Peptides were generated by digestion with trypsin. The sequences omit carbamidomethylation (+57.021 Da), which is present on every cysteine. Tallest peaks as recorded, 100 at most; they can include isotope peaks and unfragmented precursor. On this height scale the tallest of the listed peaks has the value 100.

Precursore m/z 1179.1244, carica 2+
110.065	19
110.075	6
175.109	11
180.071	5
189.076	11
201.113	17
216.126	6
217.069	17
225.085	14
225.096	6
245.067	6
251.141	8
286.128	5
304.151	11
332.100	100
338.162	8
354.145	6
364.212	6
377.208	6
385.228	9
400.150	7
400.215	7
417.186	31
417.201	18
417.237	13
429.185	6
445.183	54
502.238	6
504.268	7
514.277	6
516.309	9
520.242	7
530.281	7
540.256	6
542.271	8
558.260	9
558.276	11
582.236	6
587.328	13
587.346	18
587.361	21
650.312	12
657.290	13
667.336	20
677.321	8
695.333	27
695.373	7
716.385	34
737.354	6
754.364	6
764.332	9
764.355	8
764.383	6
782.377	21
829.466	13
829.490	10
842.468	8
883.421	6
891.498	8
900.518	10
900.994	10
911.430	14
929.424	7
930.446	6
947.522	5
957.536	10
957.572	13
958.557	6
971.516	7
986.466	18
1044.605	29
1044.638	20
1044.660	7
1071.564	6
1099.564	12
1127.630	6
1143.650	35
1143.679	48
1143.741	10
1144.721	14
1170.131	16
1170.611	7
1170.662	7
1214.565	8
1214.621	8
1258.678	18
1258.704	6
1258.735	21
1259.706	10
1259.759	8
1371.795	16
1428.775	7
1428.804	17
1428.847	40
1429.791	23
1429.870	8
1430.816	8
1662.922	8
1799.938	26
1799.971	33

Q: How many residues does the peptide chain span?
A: Residues: 21.

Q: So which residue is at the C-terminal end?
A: Arginine (R)

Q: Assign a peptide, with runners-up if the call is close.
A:
1. SEDIIHSFGIDVSKIEAVIER, confident

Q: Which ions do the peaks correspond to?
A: 400.215 y(3)-17 | 417.237 y(3) | 429.185 HSFG internal | 516.309 y(4) | 530.281 a(5) | 540.256 b(5)-18 | 558.276 b(5) | 587.346 y(5) | 667.336 a(6) | 677.321 b(6)-18 | 695.333 b(6) | 716.385 y(6) | 764.355 b(7)-18 | 782.377 b(7) | 829.490 y(7) | 891.498 y(16)-18^2+ | 911.430 b(8)-18 | 929.424 b(8) | 957.572 y(8) | 986.466 b(9) | 1044.605 y(9) | 1143.679 y(10) | 1170.131 precursor-18^2+ | 1170.611 precursor-17^2+ | 1214.565 b(11) | 1258.704 y(11) | 1371.795 y(12) | 1428.804 y(13) | 1662.922 y(15) | 1799.971 y(16)

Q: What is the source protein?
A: Neuraminyllactose-binding hemagglutinin (F7209_04340, A0ABD6HTK0, Helicobacter pylori), residues 162 to 182.